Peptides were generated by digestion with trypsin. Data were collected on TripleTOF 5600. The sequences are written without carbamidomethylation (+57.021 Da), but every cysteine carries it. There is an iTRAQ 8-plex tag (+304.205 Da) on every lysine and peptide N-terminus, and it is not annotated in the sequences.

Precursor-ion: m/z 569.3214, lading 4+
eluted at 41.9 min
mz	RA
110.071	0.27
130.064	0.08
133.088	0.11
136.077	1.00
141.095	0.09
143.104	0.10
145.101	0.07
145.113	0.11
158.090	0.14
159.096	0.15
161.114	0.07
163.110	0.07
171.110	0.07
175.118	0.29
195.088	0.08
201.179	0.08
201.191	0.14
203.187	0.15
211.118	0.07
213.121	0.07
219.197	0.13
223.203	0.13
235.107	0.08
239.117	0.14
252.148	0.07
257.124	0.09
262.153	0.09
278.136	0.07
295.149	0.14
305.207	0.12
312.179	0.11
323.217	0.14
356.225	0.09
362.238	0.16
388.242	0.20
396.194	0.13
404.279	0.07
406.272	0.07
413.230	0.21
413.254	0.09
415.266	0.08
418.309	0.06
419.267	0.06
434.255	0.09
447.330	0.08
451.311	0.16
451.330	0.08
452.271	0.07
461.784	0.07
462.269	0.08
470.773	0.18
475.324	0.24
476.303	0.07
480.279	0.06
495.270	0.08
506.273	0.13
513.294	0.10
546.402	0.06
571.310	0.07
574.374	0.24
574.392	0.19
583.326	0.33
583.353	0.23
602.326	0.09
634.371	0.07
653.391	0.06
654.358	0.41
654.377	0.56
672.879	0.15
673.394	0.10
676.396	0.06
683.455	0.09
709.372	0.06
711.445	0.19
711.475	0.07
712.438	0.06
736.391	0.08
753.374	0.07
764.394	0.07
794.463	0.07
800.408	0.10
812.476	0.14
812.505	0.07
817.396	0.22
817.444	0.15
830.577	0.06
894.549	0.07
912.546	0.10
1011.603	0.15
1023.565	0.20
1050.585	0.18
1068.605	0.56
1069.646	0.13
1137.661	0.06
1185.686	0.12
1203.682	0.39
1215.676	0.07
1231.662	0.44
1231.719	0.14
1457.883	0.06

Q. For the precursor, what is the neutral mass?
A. The expression (m/z − 1.00728) × 4 evaluates to 2273.256 Da.

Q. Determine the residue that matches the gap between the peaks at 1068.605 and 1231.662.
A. That is a gap of 163.057, so it matches tyrosine (Y) (residue mass 163.063).

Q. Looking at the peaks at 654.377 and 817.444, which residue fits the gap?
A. A difference of 163.067 is observed; it matches tyrosine (Y), residue mass 163.063.

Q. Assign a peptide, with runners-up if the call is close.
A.
1. GLVHTQAGYLLYAAVTHR - 99%

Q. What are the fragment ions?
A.
136.077 immonium Y
1068.605 b8
654.377 y6
1231.662 b9
1203.682 a9
583.326 y5
175.118 y1
110.071 immonium H
475.324 b2
413.230 y3
574.392 b3
711.445 b4
1050.585 b17 2+
470.773 b6 2+
362.238 b1
672.879 b10 2+
817.444 y7
1011.603 b7
239.117 internal-HT
158.090 y1-NH3
295.149 y2-NH3
396.194 y3-NH3
312.179 y2
800.408 y7-NH3
513.294 y9-H2O 2+
257.124 internal-QAG
356.225 b4 2+
683.455 a4
495.270 y4-NH3
447.330 a2
462.269 b6-NH3 2+
235.107 internal-YA
211.118 internal-HT-CO
812.505 b5
546.402 a3